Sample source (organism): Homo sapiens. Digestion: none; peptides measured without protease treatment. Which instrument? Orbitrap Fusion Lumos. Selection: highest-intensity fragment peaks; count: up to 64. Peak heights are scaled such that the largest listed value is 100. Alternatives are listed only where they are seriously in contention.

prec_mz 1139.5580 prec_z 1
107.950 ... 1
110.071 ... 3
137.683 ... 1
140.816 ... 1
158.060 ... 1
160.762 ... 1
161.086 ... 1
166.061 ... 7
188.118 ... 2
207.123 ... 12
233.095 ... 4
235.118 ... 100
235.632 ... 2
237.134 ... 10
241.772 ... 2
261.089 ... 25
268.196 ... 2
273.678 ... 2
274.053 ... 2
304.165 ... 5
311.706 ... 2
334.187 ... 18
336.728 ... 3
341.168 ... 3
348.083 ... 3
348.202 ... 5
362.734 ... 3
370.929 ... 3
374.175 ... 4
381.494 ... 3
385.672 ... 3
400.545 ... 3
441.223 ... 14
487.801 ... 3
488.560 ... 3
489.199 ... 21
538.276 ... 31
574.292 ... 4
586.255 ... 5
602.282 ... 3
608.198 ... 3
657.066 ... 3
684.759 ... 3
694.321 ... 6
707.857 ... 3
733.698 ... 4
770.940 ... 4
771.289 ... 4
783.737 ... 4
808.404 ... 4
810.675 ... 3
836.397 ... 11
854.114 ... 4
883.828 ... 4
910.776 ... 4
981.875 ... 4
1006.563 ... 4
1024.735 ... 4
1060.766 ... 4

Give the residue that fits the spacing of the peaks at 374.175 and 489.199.
The gap is 115.024, which matches aspartate (D), residue mass 115.027.

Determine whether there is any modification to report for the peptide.
The answer is no.

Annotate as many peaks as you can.
| m/z | ion |
|---|---|
| 304.165 | y2 +VW |
| 441.223 | y3 +H |
| 538.276 | y4 +P |
| 261.089 | b2 +ME |
| 374.175 | b3 +I |
| 489.199 | b4 +D |
| 602.282 | b5 +I |
| 836.397 | b7 +PH |
| 233.095 | a2 |
| 574.292 | a5 |
| 808.404 | a7 |
| 334.187 | int(PHV) |
| 348.202 | int(IPH) |
| 110.071 | imm H |

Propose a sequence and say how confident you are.
MEIDIPHVW
Probability correct: 99%

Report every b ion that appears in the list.
b2, b3, b4, b5 and b7.

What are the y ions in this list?
y2, y3 and y4.

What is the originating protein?
Eukaryotic translation initiation factor 4 gamma 1 (EIF4G1, Q04637), residues 1329 to 1337.